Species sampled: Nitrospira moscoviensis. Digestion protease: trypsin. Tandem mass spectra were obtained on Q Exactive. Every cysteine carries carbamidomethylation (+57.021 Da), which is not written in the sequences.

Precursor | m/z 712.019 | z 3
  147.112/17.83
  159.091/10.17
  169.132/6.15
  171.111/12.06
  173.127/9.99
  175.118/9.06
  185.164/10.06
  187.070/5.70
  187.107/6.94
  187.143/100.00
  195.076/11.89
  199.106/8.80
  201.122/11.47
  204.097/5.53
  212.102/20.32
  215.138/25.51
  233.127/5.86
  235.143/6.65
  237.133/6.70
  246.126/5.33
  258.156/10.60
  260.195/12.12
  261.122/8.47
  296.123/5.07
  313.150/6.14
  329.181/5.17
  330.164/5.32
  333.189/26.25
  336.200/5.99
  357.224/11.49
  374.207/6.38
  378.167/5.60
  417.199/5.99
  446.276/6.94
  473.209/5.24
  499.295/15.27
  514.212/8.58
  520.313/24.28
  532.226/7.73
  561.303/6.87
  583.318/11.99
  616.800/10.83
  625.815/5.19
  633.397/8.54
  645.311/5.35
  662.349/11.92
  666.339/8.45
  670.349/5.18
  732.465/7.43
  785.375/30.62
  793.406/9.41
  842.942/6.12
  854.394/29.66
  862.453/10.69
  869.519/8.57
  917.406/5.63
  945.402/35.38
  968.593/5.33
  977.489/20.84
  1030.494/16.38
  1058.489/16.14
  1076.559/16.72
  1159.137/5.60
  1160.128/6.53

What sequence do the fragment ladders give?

In neutral form, the 3+ precursor at m/z 712.019 has a mass of 2133.035 Da.

y ions read from the C-terminal end; the starting point is water plus a proton (19.018):
y1 147.112: +128.094 = K
y2 333.189: +186.077 = W
y3 446.276: +113.087 = L/I
y4 561.303: +115.027 = D
y5 662.349: +101.046 = T
y 977.489: +315.140 = possibly E + W
y 1076.559: +99.070 = V
What remains between the final y ion and the whole peptide (MH+)? 1057.48 = a gap, left open

From the N-terminus, the b series, with one proton (1.007) as its origin:
b2 258.156: +257.149 = possibly E + K, or R + T
b3 357.224: +99.068 = V
b5 583.318: +226.094 = possibly E + P
b6 670.349: +87.031 = S
b7 785.375: +115.026 = D
b8 945.402: +160.027 = C(+57.02)
b9 1058.489: +113.087 = L/I

Result: <257.149>V<226.094>SDCLV<315.140>TDLWK, incomplete where a mass is shown. Each L may be isoleucine.

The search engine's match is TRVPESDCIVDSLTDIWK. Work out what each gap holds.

The gap of 257.149 is TR, calculated 257.149.
The gap of 226.094 is PE, calculated 226.095.
The gap of 315.140 is DSL, calculated 315.143.
Peptide mass: 2133.041 Da (calculated).

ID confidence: almost certain, 99%
Assigned peaks:
147.112: y1
159.091: immonium W
258.156: b2
330.164: internal LTD
333.189: y2
357.224: b3
417.199: internal DSLT
446.276: y3
473.209: b8²⁺
561.303: y4
583.318: b5
662.349: y5
666.339: y11-H2O²⁺
670.349: b6
785.375: b7
917.406: a8
945.402: b8
977.489: y8
1030.494: a9
1058.489: b9
1076.559: y9